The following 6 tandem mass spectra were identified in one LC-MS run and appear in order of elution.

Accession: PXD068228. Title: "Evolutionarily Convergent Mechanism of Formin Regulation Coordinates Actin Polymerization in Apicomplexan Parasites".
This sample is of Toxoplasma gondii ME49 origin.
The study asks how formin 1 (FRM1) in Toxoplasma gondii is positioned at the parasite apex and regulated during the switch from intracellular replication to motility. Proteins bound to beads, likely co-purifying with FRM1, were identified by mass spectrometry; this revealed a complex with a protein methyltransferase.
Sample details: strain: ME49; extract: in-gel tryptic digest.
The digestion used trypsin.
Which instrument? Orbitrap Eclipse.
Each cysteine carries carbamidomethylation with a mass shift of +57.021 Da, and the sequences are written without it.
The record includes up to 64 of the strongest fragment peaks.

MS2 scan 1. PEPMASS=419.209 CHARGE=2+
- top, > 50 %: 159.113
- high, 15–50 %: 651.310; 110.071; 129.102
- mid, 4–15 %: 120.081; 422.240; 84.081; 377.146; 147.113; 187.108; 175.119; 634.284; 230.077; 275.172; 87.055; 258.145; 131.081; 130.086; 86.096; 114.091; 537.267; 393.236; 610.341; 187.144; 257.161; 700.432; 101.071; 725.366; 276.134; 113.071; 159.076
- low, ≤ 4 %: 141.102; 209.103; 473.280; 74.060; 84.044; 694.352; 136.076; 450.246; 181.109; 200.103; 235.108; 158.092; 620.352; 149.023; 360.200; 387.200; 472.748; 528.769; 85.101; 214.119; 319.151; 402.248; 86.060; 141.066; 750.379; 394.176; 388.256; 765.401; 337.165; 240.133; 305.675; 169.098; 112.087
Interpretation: SVNDFQK [confident, 99%]
Mods: none; Protein's organism: Toxoplasma gondii
Explained peaks: a2 159.113, y5 651.310, y1-H2O 129.102, imm. F 120.081, y3 422.240, imm. K-NH3 84.081, int(NDF) 377.146, y1 147.113, b2 187.108, y5-NH3 634.284, int(ND) 230.077, y2 275.172, imm. N 87.055, y2-NH3 258.145, y1-NH3 130.086, y4 537.267, y2-H2O 257.161, imm. Q 101.071, int(FQ) 276.134, imm. Q-NH3 84.044, int(VN) 214.119, y6 750.379, b2-H2O 169.098

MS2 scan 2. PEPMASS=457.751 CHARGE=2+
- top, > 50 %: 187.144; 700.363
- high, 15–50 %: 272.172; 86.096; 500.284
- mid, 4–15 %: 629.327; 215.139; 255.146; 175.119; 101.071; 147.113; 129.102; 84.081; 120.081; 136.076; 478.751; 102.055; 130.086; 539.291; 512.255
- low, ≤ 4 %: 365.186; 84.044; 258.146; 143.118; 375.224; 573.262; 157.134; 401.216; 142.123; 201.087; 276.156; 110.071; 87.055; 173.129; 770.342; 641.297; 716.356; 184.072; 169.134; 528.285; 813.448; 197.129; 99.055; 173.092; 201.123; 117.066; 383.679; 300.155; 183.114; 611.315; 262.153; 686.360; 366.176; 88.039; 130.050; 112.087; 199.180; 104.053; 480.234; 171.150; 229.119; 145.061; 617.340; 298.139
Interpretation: TIAEVEPR [confident, 99%]
Mods: none; Protein's organism: Toxoplasma gondii
Explained peaks: a2 187.144, y6 700.363, y2 272.172, imm. L/I 86.096, y4 500.284, y5 629.327, b2 215.139, y2-NH3 255.146, y1 175.119, imm. E 102.055, imm. E-H2O 84.044, y3 401.216, int(AE) 201.087, y7 813.448, b2-H2O 197.129, int(AE-CO) 173.092, int(EV-CO) 201.123, int(AEV) 300.155, y5-H2O 611.315, imm. R-NH3 112.087, int(EV) 229.119

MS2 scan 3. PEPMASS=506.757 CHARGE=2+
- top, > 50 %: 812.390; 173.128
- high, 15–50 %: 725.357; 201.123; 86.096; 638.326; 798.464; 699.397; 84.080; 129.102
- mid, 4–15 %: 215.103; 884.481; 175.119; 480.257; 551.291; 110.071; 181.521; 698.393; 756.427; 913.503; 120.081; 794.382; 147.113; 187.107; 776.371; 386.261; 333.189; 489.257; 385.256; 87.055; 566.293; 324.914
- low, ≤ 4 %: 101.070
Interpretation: SLSSSAFASR [confident, 99%]
Mods: none; Protein's organism: Toxoplasma gondii
Explained peaks: y8 812.390, a2 173.128, y7 725.357, b2 201.123, imm. L/I 86.096, y6 638.326, y1 175.119, y4 480.257, y5 551.291, imm. F 120.081, y8-H2O 794.382, y3 333.189

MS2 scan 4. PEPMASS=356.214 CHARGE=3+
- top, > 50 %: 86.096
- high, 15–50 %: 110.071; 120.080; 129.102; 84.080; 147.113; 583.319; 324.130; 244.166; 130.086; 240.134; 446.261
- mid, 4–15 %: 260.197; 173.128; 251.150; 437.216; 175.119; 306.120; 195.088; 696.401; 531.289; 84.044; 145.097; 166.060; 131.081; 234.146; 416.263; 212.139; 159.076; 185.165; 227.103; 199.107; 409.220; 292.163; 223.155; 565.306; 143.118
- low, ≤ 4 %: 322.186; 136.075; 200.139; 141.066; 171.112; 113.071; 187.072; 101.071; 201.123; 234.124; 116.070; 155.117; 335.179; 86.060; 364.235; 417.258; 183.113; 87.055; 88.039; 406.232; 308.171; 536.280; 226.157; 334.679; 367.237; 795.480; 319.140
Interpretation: LGTVIHGELK [confident, 99%]
Mods: none; Protein's organism: Toxoplasma gondii
Explained peaks: imm. L/I 86.096, imm. H 110.071, y1-H2O 129.102, imm. K-NH3 84.080, y1 147.113, y5 583.319, int(HGE) 324.130, a3 244.166, y1-NH3 130.086, y4 446.261, y2 260.197, int(TV-CO) 173.128, int(IH) 251.150, int(IHGE) 437.216, int(HGE-H2O) 306.120, int(HG) 195.088, y6 696.401, imm. E-H2O 84.044, int(GT-CO) 131.081, int(GT) 159.076, y5 2+ 292.163, int(IH-CO) 223.155, y5-H2O 565.306, a2 143.118, int(GT-H2O) 141.066, b2 171.112, int(GE) 187.072, int(TV) 201.123, int(TV-H2O) 183.113, int(IHG) 308.171

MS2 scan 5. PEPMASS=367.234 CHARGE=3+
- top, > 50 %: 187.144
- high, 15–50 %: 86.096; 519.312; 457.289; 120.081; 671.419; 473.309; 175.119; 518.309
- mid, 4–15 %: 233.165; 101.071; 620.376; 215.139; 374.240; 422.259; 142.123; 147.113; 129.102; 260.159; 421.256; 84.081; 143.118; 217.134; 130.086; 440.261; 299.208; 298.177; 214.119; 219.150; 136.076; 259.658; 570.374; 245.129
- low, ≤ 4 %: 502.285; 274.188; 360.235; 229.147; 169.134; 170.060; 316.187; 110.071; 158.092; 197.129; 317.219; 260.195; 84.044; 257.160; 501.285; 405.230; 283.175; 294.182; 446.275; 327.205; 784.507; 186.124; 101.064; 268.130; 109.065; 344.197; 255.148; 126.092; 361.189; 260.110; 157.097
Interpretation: TITLTLPGKR [confident, 99%]
Mods: none; Protein's organism: Toxoplasma gondii
Explained peaks: a2 187.144, imm. L/I 86.096, y4 457.289, y6 671.419, y1 175.119, b2 215.139, imm. K-NH3 84.081, y4-NH3 440.261, b3-H2O 298.177, y5 570.374, y3 360.235, y4 2+ 229.147, b3 316.187, y1-NH3 158.092, b2-H2O 197.129, int(PGK) 283.175, y6-H2O 2+ 327.205, y7 784.507, int(GK) 186.124

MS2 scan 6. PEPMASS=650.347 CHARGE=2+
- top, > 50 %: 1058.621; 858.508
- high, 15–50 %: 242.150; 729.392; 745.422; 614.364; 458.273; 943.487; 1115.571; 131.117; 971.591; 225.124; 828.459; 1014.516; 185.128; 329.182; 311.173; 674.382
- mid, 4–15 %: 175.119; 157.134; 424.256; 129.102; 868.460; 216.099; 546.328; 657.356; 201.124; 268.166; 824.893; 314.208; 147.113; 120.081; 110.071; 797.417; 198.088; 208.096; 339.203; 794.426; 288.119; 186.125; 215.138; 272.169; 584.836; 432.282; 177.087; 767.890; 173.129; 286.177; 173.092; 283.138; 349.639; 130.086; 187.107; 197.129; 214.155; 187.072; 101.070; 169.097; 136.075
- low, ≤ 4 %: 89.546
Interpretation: ALTADVDGVPSVR [confident, 99%]
Mods: none; Protein's organism: Toxoplasma gondii
Explained peaks: y7 729.392, y6 614.364, y4 458.273, y9 943.487, y11 1115.571, y8 828.459, y10 1014.516, b2 185.128, y1 175.119, a2 157.134, b3-H2O 268.166, b4-H2O 339.203, int(TAD) 288.119, b3 286.177
Probably mixed in: LQSILAQNTALK, charge 2, m/z 650.39; its peaks: y1 147.113, b2 242.150, b3 329.182, y4 432.282, y5 546.328, y6 674.382, y7 745.422, y8 858.508, y9 971.591, y10 1058.621